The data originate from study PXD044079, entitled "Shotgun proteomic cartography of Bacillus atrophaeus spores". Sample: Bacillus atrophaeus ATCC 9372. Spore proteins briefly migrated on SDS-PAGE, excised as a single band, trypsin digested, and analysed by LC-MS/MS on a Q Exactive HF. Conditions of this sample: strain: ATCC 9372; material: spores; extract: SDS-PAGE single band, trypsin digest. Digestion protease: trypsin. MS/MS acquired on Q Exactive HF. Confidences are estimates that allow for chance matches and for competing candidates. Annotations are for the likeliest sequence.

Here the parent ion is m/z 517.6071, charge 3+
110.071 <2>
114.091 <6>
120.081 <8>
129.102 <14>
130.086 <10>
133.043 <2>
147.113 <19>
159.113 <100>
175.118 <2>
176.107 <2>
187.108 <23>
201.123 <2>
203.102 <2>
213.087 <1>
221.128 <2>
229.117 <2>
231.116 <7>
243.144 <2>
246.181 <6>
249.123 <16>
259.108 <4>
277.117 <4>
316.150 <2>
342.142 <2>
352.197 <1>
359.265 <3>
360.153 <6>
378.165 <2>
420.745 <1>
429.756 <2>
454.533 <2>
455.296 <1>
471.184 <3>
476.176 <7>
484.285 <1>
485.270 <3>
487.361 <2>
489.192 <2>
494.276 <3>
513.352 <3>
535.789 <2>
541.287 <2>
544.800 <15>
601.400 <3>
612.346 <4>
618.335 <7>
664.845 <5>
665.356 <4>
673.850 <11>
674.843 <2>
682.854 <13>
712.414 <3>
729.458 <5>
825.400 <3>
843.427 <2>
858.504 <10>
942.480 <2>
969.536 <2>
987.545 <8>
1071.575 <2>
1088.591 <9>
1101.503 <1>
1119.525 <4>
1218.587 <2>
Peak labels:
  159.113 a2
  187.108 b2
  147.113 y1
  249.123 int. FT
  544.800 y9^2+
  129.102 y1-H2O
  682.854 y11^2+
  673.850 y11-H2O^2+
  858.504 y7
  130.086 y1-NH3
  1088.591 y9
  120.081 imm(F)
  987.545 y8
  618.335 y10^2+
  360.153 int. EFT-H2O
  246.181 y2
  729.458 y6
  277.117 int. EF
  259.108 int. EF-H2O
  601.400 y5
  359.265 y3
  494.276 y8^2+
  485.270 y8-H2O^2+
  221.128 int. FT-CO
  243.144 int. NK
  535.789 y9-H2O^2+
  316.150 b3
  229.117 int. VE
  1071.575 y9-NH3
  429.756 y7^2+
  201.123 int. VE-CO
  378.165 int. EFT
  487.361 y4
  969.536 y8-H2O
  484.285 int. QNKL
  420.745 y7-H2O^2+
  455.296 int. NKLV
Putative peptide: SVEFTEEQNKLVK 99%
Calculated monoisotopic mass: 1549.7988 Da
Precursor error: +0.4 ppm
Intensity explained: 81%
Backbone bonds with an ion: 11 of 12
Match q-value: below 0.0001
Organism: Bacillus atrophaeus
Precursor neutral mass: 1549.799 Da
Stretches of unproven order: S1-V2